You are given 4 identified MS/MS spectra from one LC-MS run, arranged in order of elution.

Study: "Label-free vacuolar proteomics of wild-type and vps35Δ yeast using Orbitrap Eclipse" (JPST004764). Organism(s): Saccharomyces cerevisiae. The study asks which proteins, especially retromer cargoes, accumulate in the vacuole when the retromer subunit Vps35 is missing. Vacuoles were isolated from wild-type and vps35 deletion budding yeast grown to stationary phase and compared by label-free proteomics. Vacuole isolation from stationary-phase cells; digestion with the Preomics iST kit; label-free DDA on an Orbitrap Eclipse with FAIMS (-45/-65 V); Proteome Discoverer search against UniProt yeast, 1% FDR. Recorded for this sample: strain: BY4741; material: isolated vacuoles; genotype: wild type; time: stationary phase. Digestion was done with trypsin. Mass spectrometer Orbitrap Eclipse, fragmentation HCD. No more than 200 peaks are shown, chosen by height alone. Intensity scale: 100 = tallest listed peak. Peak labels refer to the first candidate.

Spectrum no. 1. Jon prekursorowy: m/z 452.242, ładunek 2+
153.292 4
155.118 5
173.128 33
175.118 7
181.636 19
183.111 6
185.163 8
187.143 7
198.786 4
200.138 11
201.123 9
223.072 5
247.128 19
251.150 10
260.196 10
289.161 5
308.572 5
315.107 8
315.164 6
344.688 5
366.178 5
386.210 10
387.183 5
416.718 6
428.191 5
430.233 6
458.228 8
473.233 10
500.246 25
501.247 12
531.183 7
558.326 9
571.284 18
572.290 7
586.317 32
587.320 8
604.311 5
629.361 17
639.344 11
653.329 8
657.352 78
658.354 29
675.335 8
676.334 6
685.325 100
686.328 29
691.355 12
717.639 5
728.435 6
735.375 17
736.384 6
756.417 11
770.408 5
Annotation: 247.128 y2 +VE | 200.138 b2 +KA | 315.164 b3 +D | 473.233 b5 +TG | 586.317 b6 +I | 657.352 b7 +A | 756.417 b8 +V | 183.111 b2-NH3 | 639.344 b7-H2O | 558.326 a6 | 629.361 a7 | 387.183 internal-DTGI | 587.320 b6+i | 658.354 b7+i
Peptide matches:
* KADTGIAVE (very high, 99%)

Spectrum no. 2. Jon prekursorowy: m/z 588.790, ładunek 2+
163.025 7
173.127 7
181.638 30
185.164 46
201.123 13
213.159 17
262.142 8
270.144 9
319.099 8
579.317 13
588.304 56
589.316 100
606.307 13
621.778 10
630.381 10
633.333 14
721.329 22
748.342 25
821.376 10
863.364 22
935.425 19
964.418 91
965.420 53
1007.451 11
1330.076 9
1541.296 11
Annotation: 748.342 y6 | 863.364 y7 +D | 964.418 y8 +T | 213.159 b2 +VI | 185.164 a2 | 965.420 y8+i
Peptide matches:
* VITDDELESR (high, 90%)

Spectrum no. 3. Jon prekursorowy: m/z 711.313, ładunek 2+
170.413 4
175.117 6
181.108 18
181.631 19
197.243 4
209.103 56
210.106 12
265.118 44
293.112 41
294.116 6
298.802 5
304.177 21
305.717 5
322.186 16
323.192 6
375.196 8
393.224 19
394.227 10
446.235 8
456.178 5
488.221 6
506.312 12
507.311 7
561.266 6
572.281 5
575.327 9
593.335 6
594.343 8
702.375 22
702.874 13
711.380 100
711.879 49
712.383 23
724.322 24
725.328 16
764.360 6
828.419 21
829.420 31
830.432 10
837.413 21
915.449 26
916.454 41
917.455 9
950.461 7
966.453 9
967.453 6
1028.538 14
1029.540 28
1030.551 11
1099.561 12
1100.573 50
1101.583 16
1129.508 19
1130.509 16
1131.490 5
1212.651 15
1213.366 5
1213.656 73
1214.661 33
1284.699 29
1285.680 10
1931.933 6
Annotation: 375.196 y3 +NNK | 446.235 y4 +A | 561.266 y5 +D | 724.322 y6 +Y | 837.413 y7 +I | 966.453 y8 +E | 1129.508 y9 +Y | 293.112 b2 +YE | 456.178 b3 +Y | 265.118 a2 | 294.116 b2+i | 725.328 y6+i | 967.453 y8+i | 1130.509 y9+i
Peptide matches:
* YEYEIYDANNK (very high, 99%)

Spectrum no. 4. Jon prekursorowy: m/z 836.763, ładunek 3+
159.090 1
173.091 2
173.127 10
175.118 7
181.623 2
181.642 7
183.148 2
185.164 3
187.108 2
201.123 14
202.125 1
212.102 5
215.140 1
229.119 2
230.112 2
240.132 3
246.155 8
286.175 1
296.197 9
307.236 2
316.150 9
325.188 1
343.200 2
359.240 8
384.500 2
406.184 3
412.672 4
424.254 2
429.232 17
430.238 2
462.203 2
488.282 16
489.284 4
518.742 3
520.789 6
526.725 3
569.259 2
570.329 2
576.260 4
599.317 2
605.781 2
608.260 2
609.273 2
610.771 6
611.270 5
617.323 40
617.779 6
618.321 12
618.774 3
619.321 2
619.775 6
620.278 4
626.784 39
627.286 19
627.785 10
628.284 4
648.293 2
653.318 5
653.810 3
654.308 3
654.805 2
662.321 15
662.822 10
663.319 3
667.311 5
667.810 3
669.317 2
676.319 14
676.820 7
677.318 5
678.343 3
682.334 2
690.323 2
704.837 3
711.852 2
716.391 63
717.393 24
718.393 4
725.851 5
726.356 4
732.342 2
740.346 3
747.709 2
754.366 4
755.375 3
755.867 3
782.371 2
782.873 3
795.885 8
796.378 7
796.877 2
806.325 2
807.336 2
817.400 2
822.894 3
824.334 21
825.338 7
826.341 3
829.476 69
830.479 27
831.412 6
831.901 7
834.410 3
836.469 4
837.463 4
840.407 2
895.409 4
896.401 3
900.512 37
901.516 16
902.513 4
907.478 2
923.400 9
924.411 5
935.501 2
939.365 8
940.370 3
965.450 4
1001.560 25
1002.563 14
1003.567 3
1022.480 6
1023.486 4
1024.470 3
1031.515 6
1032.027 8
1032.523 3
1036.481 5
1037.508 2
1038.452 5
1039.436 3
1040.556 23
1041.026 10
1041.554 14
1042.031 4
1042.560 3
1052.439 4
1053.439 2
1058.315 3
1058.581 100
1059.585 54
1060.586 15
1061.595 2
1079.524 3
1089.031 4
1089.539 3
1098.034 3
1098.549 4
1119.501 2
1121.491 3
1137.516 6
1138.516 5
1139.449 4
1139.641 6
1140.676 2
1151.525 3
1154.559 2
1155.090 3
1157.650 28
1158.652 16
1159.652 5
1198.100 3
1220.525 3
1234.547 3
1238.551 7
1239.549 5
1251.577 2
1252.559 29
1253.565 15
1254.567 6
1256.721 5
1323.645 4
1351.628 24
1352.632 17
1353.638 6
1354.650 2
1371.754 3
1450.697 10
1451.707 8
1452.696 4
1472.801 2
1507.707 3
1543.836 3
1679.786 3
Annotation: 175.118 y1 +R | 246.155 y2 +A | 359.240 y3 +L | 488.282 y4 +E | 617.323 y5 +E | 716.391 y6 +V | 829.476 y7 +L | 900.512 y8 +A | 1001.560 y9 +T | 1058.581 y10 +G | 1157.650 y11 +V | 1256.721 y12 +V | 1371.754 y13 +D | 1472.801 y14 +T | 1543.836 y15 +A | 1098.034 y21²⁺ | 1198.100 y23²⁺ +SL | 201.123 b2 +LS | 429.232 b4 +LD | 834.410 b8 | 965.450 b9 +M | 1036.481 b10 +A | 518.742 b10²⁺ | 1252.559 b12 +TD | 626.784 b12²⁺ | 1351.628 b13 +V | 676.319 b13²⁺ | 1450.697 b14 +V | 725.851 b14²⁺ | 1507.707 b15 +G | 754.366 b15²⁺ | 1679.786 b17 +TA | 840.407 b17²⁺ | 599.317 y5-H2O | 520.789 y10-H2O²⁺ | 1139.641 y11-H2O | 570.329 y11-H2O²⁺ | 1031.515 y20-H2O²⁺ | 1089.031 y21-H2O²⁺ | 296.197 b3-H2O | 1234.547 b12-H2O | 617.779 b12-H2O²⁺ | 667.311 b13-H2O²⁺ | 795.885 b16-H2O²⁺ | 831.901 b17-NH3²⁺ | 173.127 a2 | 173.091 internal-AT | 212.102 internal-PN | 229.119 internal-LD | 230.112 internal-GTA | 286.175 internal-TAL | 316.150 internal-SLD | 406.184 internal-PNGH | 608.260 internal-PNGHMA | 202.125 b2+i | 430.238 b4+i | 489.284 y4+i | 618.321 y5+i | 619.321 y5+2i | 627.286 b12²⁺+i | 627.785 b12²⁺+2i | 628.284 b12²⁺+3i | 667.810 b13-H2O²⁺+i | 676.820 b13²⁺+i | 677.318 b13²⁺+2i | 717.393 y6+i | 718.393 y6+2i | 726.356 b14²⁺+i | 830.479 y7+i | 901.516 y8+i | 902.513 y8+2i | 1002.563 y9+i | 1003.567 y9+2i | 1059.585 y10+i | 1060.586 y10+2i | 1061.595 y10+3i | 1089.539 y21-H2O²⁺+i | 1158.652 y11+i | 1159.652 y11+2i | 1253.565 b12+i | 1254.567 b12+2i | 1352.632 b13+i | 1353.638 b13+2i | 1354.650 b13+3i | 1451.707 b14+i
Peptide matches:
* LSLDPNGHMATDVVGTALVEELAR (very high, 99%)